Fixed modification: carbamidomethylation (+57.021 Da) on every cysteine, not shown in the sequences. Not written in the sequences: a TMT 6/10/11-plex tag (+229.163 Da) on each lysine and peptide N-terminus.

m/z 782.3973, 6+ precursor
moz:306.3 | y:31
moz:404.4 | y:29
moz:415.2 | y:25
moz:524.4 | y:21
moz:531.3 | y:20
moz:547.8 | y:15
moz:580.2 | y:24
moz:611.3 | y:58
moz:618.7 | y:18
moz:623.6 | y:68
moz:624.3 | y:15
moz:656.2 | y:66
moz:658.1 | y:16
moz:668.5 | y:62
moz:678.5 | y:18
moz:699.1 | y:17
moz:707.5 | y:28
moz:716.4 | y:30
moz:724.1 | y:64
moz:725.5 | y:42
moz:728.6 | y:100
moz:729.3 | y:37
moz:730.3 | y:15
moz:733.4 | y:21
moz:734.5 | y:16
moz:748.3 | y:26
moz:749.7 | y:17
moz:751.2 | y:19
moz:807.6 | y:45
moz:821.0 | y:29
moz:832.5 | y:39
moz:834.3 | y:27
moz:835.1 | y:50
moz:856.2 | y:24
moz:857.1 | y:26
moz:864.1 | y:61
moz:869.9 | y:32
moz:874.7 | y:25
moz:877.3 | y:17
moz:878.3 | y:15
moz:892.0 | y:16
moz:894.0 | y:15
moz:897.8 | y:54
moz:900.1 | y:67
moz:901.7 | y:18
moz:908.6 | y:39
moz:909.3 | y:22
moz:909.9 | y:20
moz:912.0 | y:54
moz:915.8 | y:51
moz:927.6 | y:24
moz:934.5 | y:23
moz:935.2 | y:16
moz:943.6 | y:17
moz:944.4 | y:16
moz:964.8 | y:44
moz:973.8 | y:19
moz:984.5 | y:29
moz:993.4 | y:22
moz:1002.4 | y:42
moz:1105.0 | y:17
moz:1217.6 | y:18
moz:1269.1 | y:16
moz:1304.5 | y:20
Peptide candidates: not identified

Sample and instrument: The sample material stems from Homo sapiens. Sample details: material: liver biopsy; clinical group: chronic hepatitis C virus infection; treatment: before and after direct-acting antiviral therapy mixed in TMT plex. MS/MS acquired on Orbitrap Fusion. MS2 resolution: low (0.5 m/z tolerance).